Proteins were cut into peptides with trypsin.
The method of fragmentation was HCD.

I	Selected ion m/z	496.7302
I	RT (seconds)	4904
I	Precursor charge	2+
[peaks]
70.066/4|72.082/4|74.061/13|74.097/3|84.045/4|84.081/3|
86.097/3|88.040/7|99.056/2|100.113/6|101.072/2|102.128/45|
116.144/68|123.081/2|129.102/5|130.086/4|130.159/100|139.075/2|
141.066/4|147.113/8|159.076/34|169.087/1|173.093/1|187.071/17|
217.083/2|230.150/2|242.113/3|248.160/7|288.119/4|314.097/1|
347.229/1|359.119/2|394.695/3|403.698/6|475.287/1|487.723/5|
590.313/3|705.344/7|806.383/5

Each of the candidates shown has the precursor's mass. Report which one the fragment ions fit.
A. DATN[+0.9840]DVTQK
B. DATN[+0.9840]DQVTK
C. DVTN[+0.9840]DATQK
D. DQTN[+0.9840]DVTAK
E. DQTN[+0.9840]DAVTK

DATN[+0.9840]DQVTK, labeled B. The number of matched b and y ions is 8 for A, 10 for B, 1 for C, 1 for D and 3 for E.

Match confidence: 0.99
Identified fragments: imm V (72.082) | imm T (74.061) | imm Q-NH3 (84.045) | imm K-NH3 (84.081) | a_1 (88.040) | imm Q (101.072) | y_1-H2O (129.102) | y_1-NH3 (130.086) | y_1 (147.113) | a_2 (159.076) | b_2 (187.071) | y_2-H2O (230.150) | y_2 (248.160) | b_3 (288.119) | y_3 (347.229) | internal N[+0.9840]DQ (359.119) | y_7-H2O^2+ (394.695) | y_7^2+ (403.698) | y_4 (475.287) | precursor-H2O^2+ (487.723) | y_5 (590.313) | y_6 (705.344) | y_7 (806.383)